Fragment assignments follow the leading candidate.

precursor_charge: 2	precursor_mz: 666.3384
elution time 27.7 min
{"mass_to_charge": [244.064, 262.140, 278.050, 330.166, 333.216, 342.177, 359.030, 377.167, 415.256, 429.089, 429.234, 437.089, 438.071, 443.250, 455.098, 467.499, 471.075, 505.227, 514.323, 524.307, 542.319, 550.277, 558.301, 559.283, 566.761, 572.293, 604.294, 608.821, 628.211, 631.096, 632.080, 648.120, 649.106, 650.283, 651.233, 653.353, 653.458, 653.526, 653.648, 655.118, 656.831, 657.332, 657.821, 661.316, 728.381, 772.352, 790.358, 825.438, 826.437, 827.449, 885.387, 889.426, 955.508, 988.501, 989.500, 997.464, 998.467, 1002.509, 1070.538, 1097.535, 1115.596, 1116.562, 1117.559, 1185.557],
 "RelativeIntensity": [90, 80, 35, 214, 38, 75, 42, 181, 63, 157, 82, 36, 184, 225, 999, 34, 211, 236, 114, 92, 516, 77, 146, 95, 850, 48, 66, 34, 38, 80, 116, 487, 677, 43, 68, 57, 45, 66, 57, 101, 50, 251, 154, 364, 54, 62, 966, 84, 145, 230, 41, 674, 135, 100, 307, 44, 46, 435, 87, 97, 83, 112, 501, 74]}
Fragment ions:
262.140 → y2
330.166 → b3
377.167 → y3
415.256 → a4
443.250 → b4
505.227 → y4
514.323 → a5
524.307 → b5-H2O
542.319 → b5
558.301 → y10 2+
604.294 → y5
653.353 → b6-H2O
657.332 → precursor-H2O 2+
657.821 → precursor-NH3 2+
661.316 → y6
728.381 → b7
772.352 → y7-H2O
790.358 → y7
827.449 → b8
889.426 → y8
955.508 → b9
1002.509 → y9
1070.538 → b10
1115.596 → y10
1185.557 → b11
Rank 1: TDILVEGVQDDK [firm, 99%]
Mods: none | Theoretical neutral mass: 1330.6616 Da | Precursor mass error: +0.5 ppm | Intensity explained: 47% | Backbone bonds with an ion: 10 of 11 | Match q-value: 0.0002 | Source protein: ATP-dependent helicase (dnaQ, A0A068DYF6) | Residues: 261-272 | Measured neutral mass: 1330.662 Da

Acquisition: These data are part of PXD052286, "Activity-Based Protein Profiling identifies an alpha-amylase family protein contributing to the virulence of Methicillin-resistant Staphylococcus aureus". This one is from Staphylococcus aureus. Proteolysis was carried out with trypsin. Acquired on LTQ Orbitrap with CID.